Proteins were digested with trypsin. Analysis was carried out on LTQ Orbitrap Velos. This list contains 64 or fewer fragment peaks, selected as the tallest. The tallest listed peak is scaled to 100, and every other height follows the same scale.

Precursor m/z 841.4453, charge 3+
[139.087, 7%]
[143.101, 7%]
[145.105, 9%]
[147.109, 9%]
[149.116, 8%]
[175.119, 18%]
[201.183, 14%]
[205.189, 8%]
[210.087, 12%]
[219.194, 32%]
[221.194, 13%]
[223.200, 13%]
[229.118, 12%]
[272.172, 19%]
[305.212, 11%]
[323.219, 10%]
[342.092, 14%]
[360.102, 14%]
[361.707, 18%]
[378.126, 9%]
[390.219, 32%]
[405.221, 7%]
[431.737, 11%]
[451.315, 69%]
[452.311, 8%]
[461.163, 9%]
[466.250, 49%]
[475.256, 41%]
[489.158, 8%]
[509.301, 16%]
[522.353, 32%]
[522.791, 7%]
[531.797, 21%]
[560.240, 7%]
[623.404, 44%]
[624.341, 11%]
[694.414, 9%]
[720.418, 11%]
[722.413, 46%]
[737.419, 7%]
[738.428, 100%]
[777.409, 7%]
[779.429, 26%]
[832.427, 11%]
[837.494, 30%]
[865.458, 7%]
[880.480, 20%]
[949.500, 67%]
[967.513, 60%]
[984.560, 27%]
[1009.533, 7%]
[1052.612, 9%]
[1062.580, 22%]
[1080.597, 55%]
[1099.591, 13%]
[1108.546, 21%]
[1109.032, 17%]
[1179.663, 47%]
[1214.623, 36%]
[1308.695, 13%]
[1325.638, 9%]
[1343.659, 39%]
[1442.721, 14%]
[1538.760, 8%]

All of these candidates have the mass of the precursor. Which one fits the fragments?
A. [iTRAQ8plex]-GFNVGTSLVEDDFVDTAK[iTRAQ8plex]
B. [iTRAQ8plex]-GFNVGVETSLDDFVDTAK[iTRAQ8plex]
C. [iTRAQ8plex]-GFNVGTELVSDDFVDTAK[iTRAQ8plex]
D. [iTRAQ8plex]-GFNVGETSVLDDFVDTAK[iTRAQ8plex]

The answer is A. In terms of matched b and y ions, the counts are 19 for A, 13 for B, 15 for C and 14 for D.

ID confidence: 99%
Labelled peaks: 451.32 is y(1); 522.35 is y(2); 623.40 is y(3); 738.43 is y(4); 837.49 is y(5); 984.56 is y(6); 1099.59 is y(7); 1214.62 is y(8); 1343.66 is y(9); 1442.72 is y(10); 509.30 is b(2); 722.41 is b(4); 779.43 is b(5); 880.48 is b(6); 967.51 is b(7); 1080.60 is b(8); 1179.66 is b(9); 1308.70 is b(10); 1538.76 is b(12); 720.42 is y(4)-H2O; 1325.64 is y(9)-H2O; 949.50 is b(7)-H2O; 1062.58 is b(8)-H2O; 694.41 is a(4); 229.12 is int VE; 342.09 is int EDD-H2O; 360.10 is int EDD; 378.13 is int DDF; 305.21 is intact tag